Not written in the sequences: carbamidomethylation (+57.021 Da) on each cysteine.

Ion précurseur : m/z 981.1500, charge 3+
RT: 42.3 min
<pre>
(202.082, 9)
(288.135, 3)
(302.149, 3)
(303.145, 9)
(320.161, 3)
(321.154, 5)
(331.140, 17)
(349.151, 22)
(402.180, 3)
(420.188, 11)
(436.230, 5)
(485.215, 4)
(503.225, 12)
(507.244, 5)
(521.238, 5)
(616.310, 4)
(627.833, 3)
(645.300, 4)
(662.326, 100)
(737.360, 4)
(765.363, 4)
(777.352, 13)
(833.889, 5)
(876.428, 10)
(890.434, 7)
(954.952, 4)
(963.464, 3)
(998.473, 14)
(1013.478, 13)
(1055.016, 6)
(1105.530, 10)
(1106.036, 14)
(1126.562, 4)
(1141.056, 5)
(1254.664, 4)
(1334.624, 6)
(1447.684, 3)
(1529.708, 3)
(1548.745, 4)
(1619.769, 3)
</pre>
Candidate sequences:
- NLKGTFATLSELHCDKLHVDPENFR (90%)
Modified residues: only the fixed ones; Formula: C129H201N37O40S; Precursor mass error: -9.2 ppm; Cleavages seen: 15 of 24; Source protein: Hemoglobin subunit beta (HBB, P68871); Residues whose order the peaks leave open: N1-F6, C14-D15, P21-E22, N23-R25
What each peak is: [(302.149, "internal TFA-18"), (320.161, "internal TFA"), (436.230, "y3"), (507.244, "y8^2"), (627.833, "y10^2"), (645.300, "y5-17"), (662.326, "y5"), (765.363, "y12^2"), (777.352, "y6"), (833.889, "y13^2"), (876.428, "y7"), (890.434, "y14^2"), (954.952, "y15^2"), (998.473, "y16^2"), (1013.478, "y8"), (1055.016, "y17^2"), (1105.530, "y18^2"), (1106.036, "y18^2 M+1"), (1126.562, "y9"), (1141.056, "y19^2"), (1254.664, "y10"), (1529.708, "y12")]

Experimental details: The sample was obtained from Homo sapiens. Recorded for this sample: material: lung tissue; clinical group: adjacent non-tumor lung; method: label-free LC-MS/MS, Q Exactive, basic reversed-phase fractionation; fraction: bRPLC fraction 01. The technique used to fragment the peptides was HCD.